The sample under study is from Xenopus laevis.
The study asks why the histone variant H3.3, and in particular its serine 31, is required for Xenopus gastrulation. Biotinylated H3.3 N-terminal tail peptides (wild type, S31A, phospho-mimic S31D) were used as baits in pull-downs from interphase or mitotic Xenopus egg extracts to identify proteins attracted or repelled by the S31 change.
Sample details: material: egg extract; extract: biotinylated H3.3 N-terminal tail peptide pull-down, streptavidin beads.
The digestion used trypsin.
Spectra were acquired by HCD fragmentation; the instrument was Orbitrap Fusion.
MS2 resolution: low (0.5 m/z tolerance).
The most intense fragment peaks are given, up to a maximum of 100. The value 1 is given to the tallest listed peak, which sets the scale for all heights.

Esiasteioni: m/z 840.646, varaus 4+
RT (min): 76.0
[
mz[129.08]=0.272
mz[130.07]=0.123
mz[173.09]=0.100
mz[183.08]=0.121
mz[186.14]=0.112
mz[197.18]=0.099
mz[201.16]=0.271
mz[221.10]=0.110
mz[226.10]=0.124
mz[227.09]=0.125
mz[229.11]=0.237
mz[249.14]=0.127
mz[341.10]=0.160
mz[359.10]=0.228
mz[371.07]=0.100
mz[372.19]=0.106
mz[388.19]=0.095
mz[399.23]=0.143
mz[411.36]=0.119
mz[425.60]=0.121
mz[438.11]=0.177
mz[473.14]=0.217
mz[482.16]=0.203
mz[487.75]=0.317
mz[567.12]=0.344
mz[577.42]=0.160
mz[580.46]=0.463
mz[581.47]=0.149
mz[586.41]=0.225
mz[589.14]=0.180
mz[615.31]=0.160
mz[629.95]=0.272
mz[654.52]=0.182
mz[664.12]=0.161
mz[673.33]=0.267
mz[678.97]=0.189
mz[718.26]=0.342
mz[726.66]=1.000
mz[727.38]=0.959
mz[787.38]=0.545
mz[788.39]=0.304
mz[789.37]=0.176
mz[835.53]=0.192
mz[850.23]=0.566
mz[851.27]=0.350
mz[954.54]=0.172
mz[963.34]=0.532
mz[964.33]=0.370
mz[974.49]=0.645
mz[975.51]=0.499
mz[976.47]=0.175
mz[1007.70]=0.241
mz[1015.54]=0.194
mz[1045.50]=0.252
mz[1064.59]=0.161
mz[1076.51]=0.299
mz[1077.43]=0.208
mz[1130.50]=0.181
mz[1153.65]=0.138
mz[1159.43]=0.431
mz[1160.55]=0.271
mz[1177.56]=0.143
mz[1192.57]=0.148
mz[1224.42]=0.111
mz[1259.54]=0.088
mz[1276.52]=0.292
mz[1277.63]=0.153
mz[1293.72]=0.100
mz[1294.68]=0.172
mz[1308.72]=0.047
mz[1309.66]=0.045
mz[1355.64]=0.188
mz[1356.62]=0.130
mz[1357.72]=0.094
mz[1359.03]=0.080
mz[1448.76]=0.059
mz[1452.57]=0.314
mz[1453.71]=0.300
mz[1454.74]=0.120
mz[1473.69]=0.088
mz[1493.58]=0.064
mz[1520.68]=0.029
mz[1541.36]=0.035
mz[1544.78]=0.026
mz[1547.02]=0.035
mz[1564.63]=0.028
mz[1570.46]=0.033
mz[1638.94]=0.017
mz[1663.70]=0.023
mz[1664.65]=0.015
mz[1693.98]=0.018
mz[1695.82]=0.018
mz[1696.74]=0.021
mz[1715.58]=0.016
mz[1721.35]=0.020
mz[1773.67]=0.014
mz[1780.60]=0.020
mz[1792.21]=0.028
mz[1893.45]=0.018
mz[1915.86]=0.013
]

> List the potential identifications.
1) RDNSDFDLLTVSETANEPPQDEVNSLNSPR: 0.99

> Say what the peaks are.
| m/z | ion |
|---|---|
| 359.10 | y3+ |
| 586.41 | y5+ |
| 673.33 | y6+ |
| 787.38 | y7+ |
| 1015.54 | y9+ |
| 1130.50 | y10+ |
| 1355.64 | y12+ |
| 1452.57 | y13+ |
| 726.66 | y13++ |
| 1695.82 | y15+ |
| 850.23 | b7+ |
| 425.60 | b7++ |
| 963.34 | b8+ |
| 482.16 | b8++ |
| 1076.51 | b9+ |
| 1177.56 | b10+ |
| 589.14 | b10++ |
| 1276.52 | b11+ |
| 954.54 | b17++ |
| 341.10 | y3-H2O+ |
| 1564.63 | y14-NH3+ |
| 718.26 | b6-NH3+ |
| 1159.43 | b10-H2O+ |
| 1259.54 | b11-NH3+ |
| 129.08 | a1+ |
| 473.14 | y4+ or b4+ |
| 629.95 | y11++ or b11-H2O++ |
| 788.39 | y7+ iso1 |
| 851.27 | b7+ iso1 |
| 964.33 | b8+ iso1 |
| 1077.43 | b9+ iso1 |
| 1160.55 | b10-H2O+ iso1 |
| 1277.63 | b11+ iso1 |
| 1356.62 | y12+ iso1 |
| 1453.71 | y13+ iso1 |
| 1696.74 | y15+ iso1 |